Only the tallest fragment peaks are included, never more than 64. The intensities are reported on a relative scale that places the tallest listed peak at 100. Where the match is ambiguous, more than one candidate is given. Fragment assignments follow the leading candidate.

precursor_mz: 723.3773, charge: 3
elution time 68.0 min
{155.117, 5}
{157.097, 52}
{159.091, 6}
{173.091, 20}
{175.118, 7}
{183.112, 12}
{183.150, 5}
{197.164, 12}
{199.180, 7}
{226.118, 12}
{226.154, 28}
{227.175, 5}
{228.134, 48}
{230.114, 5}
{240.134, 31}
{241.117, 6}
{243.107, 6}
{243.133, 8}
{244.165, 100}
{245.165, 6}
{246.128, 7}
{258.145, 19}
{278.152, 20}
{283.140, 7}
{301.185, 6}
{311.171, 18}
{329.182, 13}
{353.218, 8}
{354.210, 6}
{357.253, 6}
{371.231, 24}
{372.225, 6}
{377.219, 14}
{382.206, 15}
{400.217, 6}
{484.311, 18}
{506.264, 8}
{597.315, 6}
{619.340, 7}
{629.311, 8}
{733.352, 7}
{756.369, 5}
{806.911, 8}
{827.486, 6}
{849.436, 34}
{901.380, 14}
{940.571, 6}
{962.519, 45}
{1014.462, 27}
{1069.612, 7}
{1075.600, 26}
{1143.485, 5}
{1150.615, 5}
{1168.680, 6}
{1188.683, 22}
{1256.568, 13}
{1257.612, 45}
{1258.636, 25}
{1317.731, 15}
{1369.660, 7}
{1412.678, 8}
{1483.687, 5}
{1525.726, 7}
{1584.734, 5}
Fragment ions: y2+ +PK (244.165) | y3+ +I (357.253) | y10+ (1257.612) | y10++ (629.311) | y13++ +INQ (806.911) | b2+ +GV (157.097) | b3+ +A (228.134) | b4+ +T (329.182) | b5+ +A (400.217) | y2-H2O+ (226.154) | y5-H2O+ (597.315) | b4-H2O+ (311.171) | b5-H2O+ (382.206) | a4+ (301.185) | a5+ (372.225) | TAG internal (230.114)
Proposed peptide: GVATAGVINQPFHNFEEIPK
Confidence: 90%
PTMs: none
Calculated monoisotopic mass: 2167.1062 Da
Matched intensity: 39%
Cleavages seen: 8 of 19
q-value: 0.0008
Organism: Dreissena polymorpha
Precursor neutral mass: 2167.110 Da

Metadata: Sample source (organism): Dreissena polymorpha. The proteins had been digested by trypsin. The instrument used was Q Exactive HF.